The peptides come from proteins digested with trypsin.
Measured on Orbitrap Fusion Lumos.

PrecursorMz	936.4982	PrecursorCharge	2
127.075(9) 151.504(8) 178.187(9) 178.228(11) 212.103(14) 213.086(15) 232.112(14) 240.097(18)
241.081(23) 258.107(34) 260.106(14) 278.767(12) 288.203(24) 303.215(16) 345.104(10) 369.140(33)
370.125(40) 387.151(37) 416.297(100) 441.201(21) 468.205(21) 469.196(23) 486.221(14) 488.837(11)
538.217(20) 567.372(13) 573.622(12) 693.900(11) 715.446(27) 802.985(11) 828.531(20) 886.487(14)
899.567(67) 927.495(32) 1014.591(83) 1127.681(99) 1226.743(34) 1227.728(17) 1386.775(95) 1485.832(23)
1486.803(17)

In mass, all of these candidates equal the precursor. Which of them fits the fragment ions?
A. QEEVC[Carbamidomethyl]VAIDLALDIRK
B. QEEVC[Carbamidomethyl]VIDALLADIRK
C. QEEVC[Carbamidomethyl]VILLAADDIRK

B (QEEVC[Carbamidomethyl]VIDALLADIRK). The b and y ions that match come to 12 for A, 14 for B and 11 for C.

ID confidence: confident
Fragment annotation: y(2) 303.215, y(3) 416.297, y(6) 715.446, y(7) 828.531, y(8) 899.567, y(9) 1014.591, y(10) 1127.681, y(11) 1226.743, y(12) 1386.775, y(12)++ 693.900, y(13) 1485.832, b(2) 258.107, b(3) 387.151, b(4) 486.221, b(2)-H2O 240.097, b(2)-NH3 241.081, b(3)-H2O 369.140, b(3)-NH3 370.125, b(4)-H2O 468.205, b(4)-NH3 469.196, prec-H2O++ 927.495, int(VC[Carbamidomethyl]-CO) 232.112, int(VC[Carbamidomethyl]) 260.106